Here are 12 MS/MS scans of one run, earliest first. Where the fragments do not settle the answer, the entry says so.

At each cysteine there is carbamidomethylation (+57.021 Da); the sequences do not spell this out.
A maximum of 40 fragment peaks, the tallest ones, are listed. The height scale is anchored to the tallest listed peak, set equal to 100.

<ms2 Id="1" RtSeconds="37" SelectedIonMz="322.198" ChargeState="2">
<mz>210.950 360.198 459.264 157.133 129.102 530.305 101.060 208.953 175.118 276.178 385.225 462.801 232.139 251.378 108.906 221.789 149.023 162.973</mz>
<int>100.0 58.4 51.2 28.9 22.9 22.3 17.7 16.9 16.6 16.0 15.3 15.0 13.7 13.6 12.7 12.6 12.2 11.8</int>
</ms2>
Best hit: LAVGAGR
Chance of being right: 0.95
Chemical formula: C27H50N10O8; Calculated monoisotopic mass: 642.3813 Da; Explained intensity: 42%; Protein match: Protein disulfide-isomerase 1 (pdi1, Q86IA3); Order taken from the database: G4-A5
Assignments:
157.13 a(2)
175.12 y(1)
232.14 y(2)
360.20 y(4)
459.26 y(5)
530.31 y(6)

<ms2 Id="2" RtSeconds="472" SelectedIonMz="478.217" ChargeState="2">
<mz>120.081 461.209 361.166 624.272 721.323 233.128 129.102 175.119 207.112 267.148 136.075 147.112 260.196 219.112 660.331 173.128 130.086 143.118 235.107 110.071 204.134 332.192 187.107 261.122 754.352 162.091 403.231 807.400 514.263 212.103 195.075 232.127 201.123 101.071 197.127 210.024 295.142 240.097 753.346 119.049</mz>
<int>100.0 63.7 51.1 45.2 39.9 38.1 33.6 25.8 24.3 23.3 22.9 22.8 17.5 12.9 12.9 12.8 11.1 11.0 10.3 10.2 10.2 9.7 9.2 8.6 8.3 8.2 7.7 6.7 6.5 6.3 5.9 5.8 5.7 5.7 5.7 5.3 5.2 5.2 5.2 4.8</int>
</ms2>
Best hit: FSPYGGGDR
Chance of being right: 0.75
Assignments:
120.08 immonium F
136.08 immonium Y
175.12 y(1)
207.11 a(2)
233.13 internal PY-CO
235.11 b(2)
261.12 internal PY
361.17 y(7) 2+
461.21 y(5)
624.27 y(6)
721.32 y(7)

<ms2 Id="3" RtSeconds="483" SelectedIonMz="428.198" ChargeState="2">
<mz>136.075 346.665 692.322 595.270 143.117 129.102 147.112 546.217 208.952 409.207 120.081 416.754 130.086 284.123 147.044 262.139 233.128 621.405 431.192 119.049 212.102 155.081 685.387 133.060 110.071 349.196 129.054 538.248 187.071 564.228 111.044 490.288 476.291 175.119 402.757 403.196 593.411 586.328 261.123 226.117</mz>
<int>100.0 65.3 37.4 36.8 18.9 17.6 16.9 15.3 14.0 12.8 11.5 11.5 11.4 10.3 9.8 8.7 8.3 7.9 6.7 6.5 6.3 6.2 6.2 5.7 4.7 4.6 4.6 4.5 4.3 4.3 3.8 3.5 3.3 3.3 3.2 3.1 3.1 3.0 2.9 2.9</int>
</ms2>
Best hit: YPGEFDK
Chance of being right: 0.95
Chemical formula: C40H54N8O13; Calculated monoisotopic mass: 854.3810 Da; Explained intensity: 74%; Protein match: Endothelial monocyte-activating polypeptide II pro-EMAP II family protein (DDB_G0291926, Q54DX3); Order taken from the database: none
Assignments:
120.08 immonium F
129.10 y(1)-H2O
130.09 y(1)-NH3
136.08 immonium Y
147.11 y(1)
155.08 internal PG
187.07 internal GE
233.13 a(2)
261.12 b(2)
262.14 y(2)
284.12 internal PGE
346.67 y(6) 2+
409.21 y(3)
431.19 internal PGEF
538.25 y(4)
546.22 internal PGEFD
595.27 y(5)
692.32 y(6)

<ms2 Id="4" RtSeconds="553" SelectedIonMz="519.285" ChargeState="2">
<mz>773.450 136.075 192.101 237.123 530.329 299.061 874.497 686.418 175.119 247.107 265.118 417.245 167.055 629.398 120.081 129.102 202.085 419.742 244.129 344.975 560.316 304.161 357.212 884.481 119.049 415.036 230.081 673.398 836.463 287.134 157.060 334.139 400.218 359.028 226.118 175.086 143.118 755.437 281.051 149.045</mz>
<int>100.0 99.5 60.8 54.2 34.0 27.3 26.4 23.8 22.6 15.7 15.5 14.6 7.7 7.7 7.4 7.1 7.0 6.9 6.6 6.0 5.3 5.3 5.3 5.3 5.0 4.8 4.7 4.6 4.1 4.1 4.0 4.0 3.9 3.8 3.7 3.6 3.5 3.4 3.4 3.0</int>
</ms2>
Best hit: YTSGVIIER
Chance of being right: 0.99
Chemical formula: C46H76N12O15; Calculated monoisotopic mass: 1036.5553 Da; Explained intensity: 71%; Protein match: Large ribosomal subunit protein mL46 (DDB_G0290311, Q54G88); Order taken from the database: none
Assignments:
136.08 immonium Y
175.12 y(1)
226.12 internal SGV-H2O
237.12 a(2)
244.13 internal SGV
247.11 b(2)-H2O
265.12 b(2)
287.13 y(2)-NH3
304.16 y(2)
334.14 b(3)-H2O
357.21 internal SGVI
400.22 y(3)-NH3
417.25 y(3)
530.33 y(4)
629.40 y(5)
686.42 y(6)
755.44 y(7)-H2O
773.45 y(7)
874.50 y(8)

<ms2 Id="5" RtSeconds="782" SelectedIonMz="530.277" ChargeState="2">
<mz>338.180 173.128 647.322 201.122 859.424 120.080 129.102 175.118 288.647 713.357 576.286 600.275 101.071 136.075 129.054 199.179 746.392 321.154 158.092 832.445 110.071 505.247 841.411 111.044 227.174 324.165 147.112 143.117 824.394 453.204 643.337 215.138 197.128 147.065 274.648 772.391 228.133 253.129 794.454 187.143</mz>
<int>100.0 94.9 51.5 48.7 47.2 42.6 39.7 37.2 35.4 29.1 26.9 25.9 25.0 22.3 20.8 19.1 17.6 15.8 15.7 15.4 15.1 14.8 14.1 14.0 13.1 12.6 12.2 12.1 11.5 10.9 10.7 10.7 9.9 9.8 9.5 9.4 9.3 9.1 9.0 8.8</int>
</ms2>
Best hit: SLSSSFLYR
Chance of being right: 0.70
Assignments:
120.08 immonium F
136.08 immonium Y
158.09 y(1)-NH3
173.13 a(2)
175.12 y(1)
201.12 b(2)
321.15 y(2)-NH3
338.18 y(2)
772.39 y(6)
841.41 y(7)-H2O
859.42 y(7)

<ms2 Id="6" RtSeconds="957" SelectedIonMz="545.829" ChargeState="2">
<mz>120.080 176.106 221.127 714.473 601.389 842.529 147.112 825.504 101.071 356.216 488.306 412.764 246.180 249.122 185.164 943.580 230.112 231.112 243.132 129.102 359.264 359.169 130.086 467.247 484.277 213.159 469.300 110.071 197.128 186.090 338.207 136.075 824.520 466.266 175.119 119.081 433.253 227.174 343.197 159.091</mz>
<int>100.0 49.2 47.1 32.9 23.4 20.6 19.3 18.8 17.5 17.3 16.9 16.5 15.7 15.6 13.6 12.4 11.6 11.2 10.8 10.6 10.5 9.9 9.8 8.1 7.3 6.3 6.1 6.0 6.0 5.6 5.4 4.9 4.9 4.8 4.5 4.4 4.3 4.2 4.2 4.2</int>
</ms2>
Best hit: FTQLLEIVK
Chance of being right: 0.99
Chemical formula: C52H87N11O14; Calculated monoisotopic mass: 1089.6434 Da; Explained intensity: 83%; Protein match: Probable cycloartenol-C-24-methyltransferase 1 (smt1, Q54I98); Order taken from the database: none
Assignments:
101.07 immonium Q
120.08 immonium F
129.10 y(1)-H2O
130.09 y(1)-NH3
147.11 y(1)
185.16 internal IV-CO
213.16 internal IV
221.13 a(2)
227.17 internal LL
230.11 internal TQ
231.11 b(2)-H2O
243.13 internal LE
246.18 y(2)
249.12 b(2)
338.21 internal LLE-H2O
343.20 internal TQL
356.22 internal LLE
359.17 b(3)-H2O
359.26 y(3)
412.76 y(7)-H2O 2+
469.30 internal LLEI
484.28 internal QLLE
488.31 y(4)
601.39 y(5)
714.47 y(6)
824.52 y(7)-H2O
825.50 y(7)-NH3
842.53 y(7)
943.58 y(8)

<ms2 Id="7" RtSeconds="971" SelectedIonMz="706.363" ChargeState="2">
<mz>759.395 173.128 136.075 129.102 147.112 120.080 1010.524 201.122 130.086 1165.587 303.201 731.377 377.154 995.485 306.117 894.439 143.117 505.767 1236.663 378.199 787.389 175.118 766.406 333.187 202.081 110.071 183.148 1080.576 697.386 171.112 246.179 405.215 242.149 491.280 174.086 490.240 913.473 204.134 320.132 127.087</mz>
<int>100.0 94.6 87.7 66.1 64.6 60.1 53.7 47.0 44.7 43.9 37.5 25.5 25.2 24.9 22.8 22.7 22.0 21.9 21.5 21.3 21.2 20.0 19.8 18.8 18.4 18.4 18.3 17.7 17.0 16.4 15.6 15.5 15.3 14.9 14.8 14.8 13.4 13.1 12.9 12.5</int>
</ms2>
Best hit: SLNSPFFQIGSSK
Chance of being right: 0.95
Chemical formula: C64H98N16O20; Calculated monoisotopic mass: 1410.7143 Da; Explained intensity: 42%; Protein match: TNF receptor-associated factor family protein DDB_G0273433/DDB_G0273509 (DDB_G0273433, Q557K0); Order taken from the database: S1-L2, N3-S4, F7-Q8, G10-S12
Assignments:
120.08 immonium F
129.10 y(1)-H2O
130.09 y(1)-NH3
147.11 y(1)
173.13 a(2)
201.12 b(2)
378.20 y(4)
491.28 y(5)
505.77 y(9) 2+
766.41 y(7)
913.47 y(8)
1010.52 y(9)

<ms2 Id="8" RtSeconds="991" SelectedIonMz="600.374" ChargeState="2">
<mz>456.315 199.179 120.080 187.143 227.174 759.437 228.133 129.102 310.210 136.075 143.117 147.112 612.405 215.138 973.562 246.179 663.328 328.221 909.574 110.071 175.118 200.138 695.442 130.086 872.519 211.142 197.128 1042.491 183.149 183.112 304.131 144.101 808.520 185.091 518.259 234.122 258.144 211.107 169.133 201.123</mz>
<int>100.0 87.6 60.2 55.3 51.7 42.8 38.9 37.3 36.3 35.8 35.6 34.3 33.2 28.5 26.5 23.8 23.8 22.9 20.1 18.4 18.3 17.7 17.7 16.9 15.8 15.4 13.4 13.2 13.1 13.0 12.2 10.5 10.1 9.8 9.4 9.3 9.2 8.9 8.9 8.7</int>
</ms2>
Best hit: LLTLM(ox)GVPIVK
Chance of being right: 0.98
Chemical formula: C56H102N12O14S; Calculated monoisotopic mass: 1198.7359 Da; Explained intensity: 68%; Protein match: Flap endonuclease 1 (repG, Q54NU0); Order taken from the database: G6-V7, P8-I9
Assignments:
129.10 y(1)-H2O
130.09 y(1)-NH3
147.11 y(1)
169.13 internal VP-CO
183.15 internal PI-CO
187.14 internal LT-CO
197.13 internal VP
199.18 a(2)
211.14 internal PI
215.14 internal LT
227.17 b(2)
246.18 y(2)
304.13 internal M(ox)GV
310.21 b(3)-H2O
328.22 b(3)
456.32 y(4)
612.41 y(6)
695.44 y(7)-CH4SO
759.44 y(7)
808.52 y(8)-CH4SO
872.52 y(8)
909.57 y(9)-CH4SO
973.56 y(9)

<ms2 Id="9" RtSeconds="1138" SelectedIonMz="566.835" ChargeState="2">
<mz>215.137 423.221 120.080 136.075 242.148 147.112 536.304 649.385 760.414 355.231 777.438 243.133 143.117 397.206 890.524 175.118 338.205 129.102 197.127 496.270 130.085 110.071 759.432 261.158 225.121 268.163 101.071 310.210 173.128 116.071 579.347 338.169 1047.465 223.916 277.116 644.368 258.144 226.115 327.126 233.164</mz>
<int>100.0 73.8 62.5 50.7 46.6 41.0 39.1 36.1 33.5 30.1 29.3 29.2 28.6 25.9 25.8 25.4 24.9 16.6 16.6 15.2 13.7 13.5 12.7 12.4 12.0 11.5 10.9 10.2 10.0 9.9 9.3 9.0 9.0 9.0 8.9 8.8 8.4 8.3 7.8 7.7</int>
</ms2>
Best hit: ELIQLIFEK
Chance of being right: 0.50
Other contenders: ELIQLLFEK (0.50)
I/L variants: identical fragment masses.
Assignments (best match):
101.07 immonium Q
120.08 immonium F
129.10 y(1)-H2O
130.09 y(1)-NH3
147.11 y(1)
215.14 a(2)
225.12 b(2)-H2O
233.16 internal IF-CO
242.15 internal IQ
243.13 b(2)
258.14 y(2)-H2O
261.16 internal IF
277.12 internal FE
338.21 b(3)-H2O
355.23 internal LIQ
423.22 y(3)
536.30 y(4)
579.35 b(5)-H2O
649.39 y(5)
759.43 y(6)-H2O
760.41 y(6)-NH3
777.44 y(6)
890.52 y(7)

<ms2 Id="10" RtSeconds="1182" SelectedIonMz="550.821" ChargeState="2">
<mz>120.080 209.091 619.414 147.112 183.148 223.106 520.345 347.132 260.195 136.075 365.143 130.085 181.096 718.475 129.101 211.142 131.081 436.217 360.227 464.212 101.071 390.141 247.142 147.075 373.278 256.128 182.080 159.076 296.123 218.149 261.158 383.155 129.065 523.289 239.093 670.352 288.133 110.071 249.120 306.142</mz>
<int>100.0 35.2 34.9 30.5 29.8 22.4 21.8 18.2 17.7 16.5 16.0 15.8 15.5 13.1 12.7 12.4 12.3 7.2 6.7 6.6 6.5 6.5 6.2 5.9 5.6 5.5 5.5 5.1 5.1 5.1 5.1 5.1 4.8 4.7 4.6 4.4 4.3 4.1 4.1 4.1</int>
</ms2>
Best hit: (pyro)-QPSSVVFIIK
Chance of being right: 0.99
Chemical formula: C53H85N11O14; Calculated monoisotopic mass: 1099.6277 Da; Explained intensity: 66%; Protein match: phosphoenolpyruvate carboxykinase (ATP) (DDB_G0290857, Q54FH4); Order taken from the database: Q1-P2
Assignments:
101.07 immonium Q
120.08 immonium F
129.10 y(1)-H2O
130.09 y(1)-NH3
147.11 y(1)
181.10 a(2)
209.09 b(2)
247.14 internal VF
260.20 y(2)
261.16 internal FI
296.12 b(3)
360.23 internal VFI
365.14 b(4)-H2O
373.28 y(3)
383.16 b(4)
464.21 b(5)-H2O
520.35 y(4)
619.41 y(5)
718.48 y(6)

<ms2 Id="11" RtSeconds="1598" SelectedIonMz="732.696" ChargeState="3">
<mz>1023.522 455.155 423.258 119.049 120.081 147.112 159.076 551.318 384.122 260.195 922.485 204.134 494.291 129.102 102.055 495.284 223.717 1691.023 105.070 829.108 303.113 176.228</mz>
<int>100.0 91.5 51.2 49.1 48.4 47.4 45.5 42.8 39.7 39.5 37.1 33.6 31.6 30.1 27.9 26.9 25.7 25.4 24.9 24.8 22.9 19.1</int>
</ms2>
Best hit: not identified

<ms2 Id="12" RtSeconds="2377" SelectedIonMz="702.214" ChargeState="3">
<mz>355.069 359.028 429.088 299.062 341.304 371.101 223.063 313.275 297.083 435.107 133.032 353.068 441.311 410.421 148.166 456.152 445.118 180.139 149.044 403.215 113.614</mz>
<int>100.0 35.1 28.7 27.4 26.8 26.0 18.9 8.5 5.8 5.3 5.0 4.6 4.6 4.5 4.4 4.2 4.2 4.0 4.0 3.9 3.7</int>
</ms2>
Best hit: unknown

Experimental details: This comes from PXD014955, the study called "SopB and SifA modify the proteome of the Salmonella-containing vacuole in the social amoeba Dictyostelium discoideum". The study's record names Dictyostelium discoideum and Salmonella enterica subsp. enterica serovar Typhimurium str. 14028S. The study asks how the Salmonella Typhimurium effectors SopB and SifA remodel the Salmonella-containing vacuole in the amoeba Dictyostelium discoideum. Fractions enriched in the vacuoles were isolated from amoebae infected with wild-type, sopB or sifA bacteria and analysed by gel-fractionated shotgun proteomics. The sample: fraction: gel slice 6. Proteins were cut into peptides with trypsin. Spectra were acquired by HCD fragmentation; the instrument was Q Exactive.